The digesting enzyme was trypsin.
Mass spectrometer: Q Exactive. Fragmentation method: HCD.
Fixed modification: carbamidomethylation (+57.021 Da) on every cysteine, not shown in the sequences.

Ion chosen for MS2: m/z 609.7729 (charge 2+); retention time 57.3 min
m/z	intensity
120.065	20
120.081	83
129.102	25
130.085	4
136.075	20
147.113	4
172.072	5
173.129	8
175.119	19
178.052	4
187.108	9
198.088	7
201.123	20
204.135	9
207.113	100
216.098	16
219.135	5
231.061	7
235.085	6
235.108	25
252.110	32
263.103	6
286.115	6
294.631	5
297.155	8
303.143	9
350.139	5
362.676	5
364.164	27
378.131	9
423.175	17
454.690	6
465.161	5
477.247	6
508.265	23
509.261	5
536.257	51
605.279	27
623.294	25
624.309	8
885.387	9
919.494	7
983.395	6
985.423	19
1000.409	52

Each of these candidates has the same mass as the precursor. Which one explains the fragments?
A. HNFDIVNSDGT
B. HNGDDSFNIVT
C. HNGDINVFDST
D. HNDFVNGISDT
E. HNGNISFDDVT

E fits best. Matching the b and y ions to the spectrum gives 2 for A, 4 for B, 2 for C, 3 for D and 8 for E.

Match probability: 99%
Peaks accounted for: 120.065: y1+, 219.135: y2+, 252.110: b2+, 423.175: b4+, 536.257: b5+, 623.294: b6+, 885.387: b8+, 1000.409: b9+, 201.123: y2-H2O+, 235.085: b2-NH3+, 605.279: b6-H2O+, 303.143: b6-H2O++, 983.395: b9-NH3+, 508.265: a5+, 172.072: int NG, 207.113: int SF-CO, 231.061: int DD, 235.108: int SF, 263.103: int FD, 286.115: int NGN, 378.131: int FDD, 465.161: int SFDD, 120.081: Imm-F